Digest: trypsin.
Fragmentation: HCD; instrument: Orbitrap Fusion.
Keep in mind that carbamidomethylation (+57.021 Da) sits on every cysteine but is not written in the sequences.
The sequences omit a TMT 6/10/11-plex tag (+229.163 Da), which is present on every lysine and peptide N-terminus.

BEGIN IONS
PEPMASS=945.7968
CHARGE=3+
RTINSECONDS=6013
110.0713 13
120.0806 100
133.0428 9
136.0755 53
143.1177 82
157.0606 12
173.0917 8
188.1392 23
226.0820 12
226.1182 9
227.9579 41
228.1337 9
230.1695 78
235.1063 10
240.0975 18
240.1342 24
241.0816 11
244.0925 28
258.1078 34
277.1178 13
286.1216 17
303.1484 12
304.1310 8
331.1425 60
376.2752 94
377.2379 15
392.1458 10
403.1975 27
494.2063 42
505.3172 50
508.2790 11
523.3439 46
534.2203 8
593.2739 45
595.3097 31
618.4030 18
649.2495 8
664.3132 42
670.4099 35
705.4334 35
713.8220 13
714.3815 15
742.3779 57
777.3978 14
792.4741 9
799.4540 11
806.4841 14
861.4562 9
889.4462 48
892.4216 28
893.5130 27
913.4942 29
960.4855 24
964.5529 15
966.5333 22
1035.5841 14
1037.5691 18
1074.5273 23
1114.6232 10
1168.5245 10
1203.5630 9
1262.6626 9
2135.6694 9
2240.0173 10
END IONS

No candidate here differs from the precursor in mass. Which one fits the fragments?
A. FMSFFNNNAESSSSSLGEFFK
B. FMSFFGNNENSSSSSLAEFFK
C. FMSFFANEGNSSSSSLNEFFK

C, FMSFFANEGNSSSSSLNEFFK.

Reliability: 0.99
Fragment matches:
120.0806 immonium F
230.1695 intact tag
376.2752 y1
377.2379 b1
508.2790 b2
523.3439 y2
595.3097 b3
670.4099 y3
714.3815 a4
742.3779 b4
799.4540 y4
861.4562 a5
889.4462 b5
913.4942 y5
960.4855 b6
1074.5273 b7
1203.5630 b8